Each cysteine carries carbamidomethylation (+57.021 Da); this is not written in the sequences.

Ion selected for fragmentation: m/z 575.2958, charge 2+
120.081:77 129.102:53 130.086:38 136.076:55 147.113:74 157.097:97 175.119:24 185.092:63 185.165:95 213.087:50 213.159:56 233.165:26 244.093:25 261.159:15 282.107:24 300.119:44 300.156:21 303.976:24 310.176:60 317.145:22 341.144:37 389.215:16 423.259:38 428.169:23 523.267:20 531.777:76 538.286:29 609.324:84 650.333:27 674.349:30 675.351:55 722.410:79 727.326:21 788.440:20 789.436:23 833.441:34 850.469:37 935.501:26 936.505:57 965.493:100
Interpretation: SPDQLADLYK
How sure: 99%
Modified residues: none | Calculated mass: 1148.5714 Da | Matched intensity: 65% | Bond coverage: 9 of 9 | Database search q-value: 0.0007 | Observed mass: 1148.577 Da | Stretches of unproven order: none
Fragment ions: 147.11 is y1, 310.18 is y2, 423.26 is y3, 538.29 is y4, 609.32 is y5, 722.41 is y6, 850.47 is y7, 965.49 is y8, 531.78 is y9^2, 185.09 is b2, 300.12 is b3, 727.33 is b7, 129.10 is y1-H2O, 130.09 is y1-NH3, 833.44 is y7-NH3, 523.27 is y9-NH3^2, 282.11 is b3-H2O, 157.10 is a2, 213.09 is PD internal, 244.09 is DQ internal, 300.16 is LAD internal, 341.14 is PDQ internal, 136.08 is immonium Y

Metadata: The analysed material came from Homo sapiens. The sample: strain: RD cell line; EV-A71 strain H; material: cells; medium: DMEM with 2% FBS; treatment: EV-A71 infection + vehicle (PBS); dose: MOI 0.01; time: 24 h. Proteolytic enzyme: trypsin. Fragment spectra were generated by HCD and measured on Q Exactive HF.